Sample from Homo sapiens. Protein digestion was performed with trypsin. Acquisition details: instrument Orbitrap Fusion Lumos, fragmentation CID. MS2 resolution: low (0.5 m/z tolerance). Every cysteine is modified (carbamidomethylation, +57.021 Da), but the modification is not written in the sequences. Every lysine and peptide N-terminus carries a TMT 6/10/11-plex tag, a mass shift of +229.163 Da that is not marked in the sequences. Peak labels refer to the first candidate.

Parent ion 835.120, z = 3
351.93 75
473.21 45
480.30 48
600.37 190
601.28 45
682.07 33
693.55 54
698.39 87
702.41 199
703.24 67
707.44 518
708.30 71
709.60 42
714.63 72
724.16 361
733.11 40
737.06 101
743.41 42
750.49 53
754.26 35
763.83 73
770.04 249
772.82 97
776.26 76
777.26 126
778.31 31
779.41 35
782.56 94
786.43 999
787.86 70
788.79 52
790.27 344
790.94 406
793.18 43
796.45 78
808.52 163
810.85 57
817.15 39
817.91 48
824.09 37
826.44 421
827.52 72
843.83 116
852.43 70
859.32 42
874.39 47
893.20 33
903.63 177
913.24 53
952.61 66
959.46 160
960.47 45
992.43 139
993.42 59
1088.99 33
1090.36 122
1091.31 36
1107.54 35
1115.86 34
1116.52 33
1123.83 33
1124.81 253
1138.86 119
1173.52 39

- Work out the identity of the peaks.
  600.37 y6+, 826.44 y8+ +PE, 1090.36 y10+ +PS(ph), 772.82 y12++ +PK, 702.41 b2+ +KD, 959.46 b4+ +QE, 707.44 b6++ +PK, 777.26 b15+++, 852.43 y14-H3PO4++, 790.94 b8-H3PO4++, 903.63 b10-H3PO4++, 724.16 y11++ or y12-H3PO4++, 601.28 y6+ 13C, 703.24 b2+ 13C, 827.52 y8+ 13C, 960.47 b4+ 13C, 1091.31 y10+ 13C

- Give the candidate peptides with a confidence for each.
  KDQEPKPS(ph)PEPAAVSR
Confidence in the match: very high, 99%
Not ruled out: -